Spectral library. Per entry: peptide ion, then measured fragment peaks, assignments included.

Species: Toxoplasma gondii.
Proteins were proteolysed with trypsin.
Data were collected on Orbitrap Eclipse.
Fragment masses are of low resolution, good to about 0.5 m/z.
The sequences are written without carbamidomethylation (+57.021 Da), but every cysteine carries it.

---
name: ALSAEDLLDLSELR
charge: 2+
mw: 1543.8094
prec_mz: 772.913
data:
  120.09: 5869
  136.12: 4727
  147.09: 3557
  157.15: 7266  # a2 or y1-H2O
  159.11: 4333
  175.10: 3159  # y1
  185.15: 7808  # b2
  199.18: 3264
  256.13: 3369
  272.14: 3511  # b3
  390.23: 3413
  428.23: 2949
  429.35: 3142
  436.43: 2817
  464.27: 3491
  472.17: 3777  # b5
  500.35: 3281
  503.36: 3101
  504.28: 4360  # y4
  517.53: 4170
  518.27: 3271
  582.43: 4077
  585.77: 3318
  587.45: 3713  # b6
  599.53: 2771  # y5-H2O
  615.39: 2927
  617.49: 4341  # y5
  621.48: 3027
  646.43: 5493
  655.46: 3005
  658.56: 2854
  673.44: 2947
  691.47: 2830
  709.48: 3259
  732.52: 9712  # y6
  733.50: 3206  # y6 isotope
  734.51: 5537
  735.57: 5117
  736.70: 3552
  737.54: 3210
  745.48: 3521
  755.34: 3975
  767.16: 3950
  775.47: 4314
  833.56: 4670
  834.81: 3220
  845.53: 10000  # y7
  846.57: 4578  # y7 isotope
  888.71: 3518
  946.58: 3083
  958.60: 5654  # y8
  959.76: 3364  # y8 isotope
  984.65: 3176
  1004.34: 2791
  1035.64: 4031
  1036.64: 2812
  1037.86: 2830
  1055.70: 3369
  1057.85: 3167
  1073.72: 7549  # y9
  1074.61: 4053  # y9 isotope
  1202.77: 4856  # y10
  1360.84: 3386  # y12
  1361.74: 3608  # y12 isotope
How sure: 99%